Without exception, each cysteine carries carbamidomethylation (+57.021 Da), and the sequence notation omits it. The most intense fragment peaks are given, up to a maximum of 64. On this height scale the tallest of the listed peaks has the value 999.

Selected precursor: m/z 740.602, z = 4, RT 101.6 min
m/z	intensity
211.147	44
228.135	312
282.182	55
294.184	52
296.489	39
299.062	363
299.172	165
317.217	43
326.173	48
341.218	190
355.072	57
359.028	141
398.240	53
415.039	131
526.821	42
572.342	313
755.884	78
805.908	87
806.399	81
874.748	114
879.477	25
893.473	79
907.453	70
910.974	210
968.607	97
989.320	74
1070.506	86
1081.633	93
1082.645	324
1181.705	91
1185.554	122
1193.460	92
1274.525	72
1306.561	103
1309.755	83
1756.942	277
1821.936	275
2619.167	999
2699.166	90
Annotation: 572.342 -> y5, 907.453 -> y8 +GYD, 1070.506 -> y9 +Y, 1185.554 -> y10 +D, 2619.167 -> y22, 228.135 -> b2 +NL, 341.218 -> b3 +I
Assignment: NLIPPTM[+15.9949]WGYNDDIKDYGYDPEKAK (highly likely, 85%)
Modifications: oxidation on M7; Chemical formula: C134H195N31O43S; Intensity explained: 37%; Cleavages seen: 6 of 24; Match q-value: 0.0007
Likely also present: AVGAVNGPIAQAILGK (2+), giving 299.172 -> b4, 317.217 -> y3, 398.240 -> b5, 1081.633 -> y11

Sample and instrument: The origin of the sample is Salmonella enterica subsp. enterica serovar Typhimurium str. 14028S. The study examines how Salmonella Typhimurium adapts its proteome to growth outside the host, combining nutrient-rich (LB) or minimal (PCN) medium with growth temperatures from 8 °C to 37 °C. Whole-cell lysates of wild-type cultures at late-log phase were analysed by label-free quantification, with three biological replicates per condition. Each lower temperature was compared with 37 °C in the same medium. Experimental condition: strain: 14028s (NCTC 12023); genotype: wild type; material: whole cell lysate; treatment: growth temperature 20 °C; medium: LB medium. Digestion was done with trypsin. Instrument: Q Exactive.